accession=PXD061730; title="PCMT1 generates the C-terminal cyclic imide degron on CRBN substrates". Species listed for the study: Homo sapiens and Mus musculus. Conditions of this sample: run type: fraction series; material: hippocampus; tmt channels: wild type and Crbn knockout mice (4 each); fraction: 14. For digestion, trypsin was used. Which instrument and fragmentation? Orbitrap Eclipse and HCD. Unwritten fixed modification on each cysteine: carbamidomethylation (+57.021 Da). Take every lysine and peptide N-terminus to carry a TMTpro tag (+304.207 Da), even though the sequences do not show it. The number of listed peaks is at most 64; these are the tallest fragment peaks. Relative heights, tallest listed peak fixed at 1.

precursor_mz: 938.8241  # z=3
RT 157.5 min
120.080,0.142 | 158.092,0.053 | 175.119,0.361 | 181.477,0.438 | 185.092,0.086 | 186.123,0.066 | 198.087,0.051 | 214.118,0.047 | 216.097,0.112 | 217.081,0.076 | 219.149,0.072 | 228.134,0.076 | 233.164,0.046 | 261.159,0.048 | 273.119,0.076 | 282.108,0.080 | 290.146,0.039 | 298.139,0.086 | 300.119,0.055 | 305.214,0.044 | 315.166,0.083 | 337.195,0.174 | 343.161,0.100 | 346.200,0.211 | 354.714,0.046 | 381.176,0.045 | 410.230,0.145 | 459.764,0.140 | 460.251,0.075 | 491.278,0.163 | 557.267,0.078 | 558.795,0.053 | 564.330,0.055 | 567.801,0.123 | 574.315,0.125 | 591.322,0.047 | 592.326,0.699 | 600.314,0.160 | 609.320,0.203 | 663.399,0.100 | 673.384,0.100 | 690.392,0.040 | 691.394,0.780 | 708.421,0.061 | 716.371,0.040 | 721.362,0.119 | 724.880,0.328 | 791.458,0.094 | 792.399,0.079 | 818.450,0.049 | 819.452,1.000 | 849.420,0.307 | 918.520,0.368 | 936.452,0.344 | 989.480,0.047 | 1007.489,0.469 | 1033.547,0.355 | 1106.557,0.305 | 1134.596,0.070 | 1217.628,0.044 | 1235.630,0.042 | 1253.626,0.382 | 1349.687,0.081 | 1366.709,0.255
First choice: GETVQVDTTNVLFVASGAFNGLDR
Confidence in the match: 0.99
Next best: none
Molecular formula: C117[13C]7H197N31[15N]2O41
Error: -0.6 ppm
Backbone bonds with an ion: 19 of 23
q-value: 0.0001
Taxon: Mus musculus
Observed mass: 2813.450 Da
Order not shown by the fragments: G1-E2, T9-N10, F19-N20, G21-L22
Peak labels: immonium F = 120.080; y1-NH3 = 158.092; y1 = 175.119; int NV-CO = 186.123; int TN-H2O = 198.087; int NV = 214.118; int TN = 216.097; int DT = 217.081; int VQ = 228.134; int LF-CO = 233.164; int LF = 261.159; y2-NH3 = 273.119; y2 = 290.146; tag ion = 305.214; int TNV = 315.166; int QVD = 343.161; y4 = 460.251; b2 = 491.278; y5-NH3 = 557.267; a3 = 564.330; b3-H2O = 574.315; b3 = 592.326; a4 = 663.399; b4-H2O = 673.384; b4 = 691.394; y6 = 721.362; y14-NH3++ = 724.880; a5 = 791.458; y7 = 792.399; b5 = 819.452; y8 = 849.420; b6 = 918.520; y9 = 936.452; y10-H2O = 989.480; y10 = 1007.489; b7 = 1033.547; y11 = 1106.557; b8 = 1134.596; b9-H2O = 1217.628; y12 = 1253.626; b10 = 1349.687; y13 = 1366.709